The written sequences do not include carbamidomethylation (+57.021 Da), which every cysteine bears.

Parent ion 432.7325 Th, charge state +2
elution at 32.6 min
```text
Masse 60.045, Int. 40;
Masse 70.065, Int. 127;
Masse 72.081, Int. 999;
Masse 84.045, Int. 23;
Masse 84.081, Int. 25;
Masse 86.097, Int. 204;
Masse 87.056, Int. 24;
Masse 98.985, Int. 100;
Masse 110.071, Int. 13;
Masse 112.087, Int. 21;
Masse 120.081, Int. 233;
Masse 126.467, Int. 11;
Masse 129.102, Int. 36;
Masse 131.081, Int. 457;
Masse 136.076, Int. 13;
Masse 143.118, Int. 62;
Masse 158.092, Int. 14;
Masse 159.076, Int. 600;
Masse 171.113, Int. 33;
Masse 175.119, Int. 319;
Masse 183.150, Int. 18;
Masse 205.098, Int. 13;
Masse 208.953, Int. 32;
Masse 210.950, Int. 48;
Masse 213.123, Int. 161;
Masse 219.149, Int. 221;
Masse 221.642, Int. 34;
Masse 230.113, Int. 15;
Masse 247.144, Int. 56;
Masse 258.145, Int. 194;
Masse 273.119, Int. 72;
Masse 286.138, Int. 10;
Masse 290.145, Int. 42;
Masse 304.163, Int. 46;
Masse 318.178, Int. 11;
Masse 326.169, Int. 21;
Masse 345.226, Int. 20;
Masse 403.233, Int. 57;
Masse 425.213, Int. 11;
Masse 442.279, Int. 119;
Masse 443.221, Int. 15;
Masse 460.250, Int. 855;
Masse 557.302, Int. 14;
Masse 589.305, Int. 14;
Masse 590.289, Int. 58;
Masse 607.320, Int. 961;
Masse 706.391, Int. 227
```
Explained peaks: 175.119 = y1 | 290.145 = y2 | 403.233 = y3 | 460.250 = y4 | 607.320 = y5 | 304.163 = y5++ | 706.391 = y6 | 159.076 = b2 | 258.145 = b3 | 158.092 = y1-NH3 | 273.119 = y2-NH3 | 443.221 = y4-NH3 | 589.305 = y5-H2O | 590.289 = y5-NH3 | 557.302 = b6-H2O | 60.045 = a1 | 131.081 = a2 | 143.118 = internal AV-CO | 171.113 = internal AV | 205.098 = internal FG | 219.149 = internal VF-CO | 247.144 = internal VF | 286.138 = internal GID | 318.178 = internal AVF | 72.081 = imm. V | 86.097 = imm. L/I | 112.087 = imm. R-NH3 | 120.081 = imm. F
Interpretation: SAVFGIDR - 99%
Modified residues: none
Molecular formula: C38H61N11O12
Theoretical neutral mass: 863.4501 Da
Mass error: +0.4 ppm
Intensity explained: 87%
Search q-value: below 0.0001
From protein: Ubiquitin-activating enzyme E1-like (SMACR_07257, A0A8S8ZMW9)
Protein's organism: Sordaria macrospora

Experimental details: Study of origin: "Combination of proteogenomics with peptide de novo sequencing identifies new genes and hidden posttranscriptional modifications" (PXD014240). Sample species: Sordaria macrospora. The sample: strain: R19027 (wild type); genotype: wild type; genome: PRJNA391581; material: mycelium; time: 7 days; medium: BMM liquid medium; method: trypsin digestion, pH 8. Digestion protease: trypsin.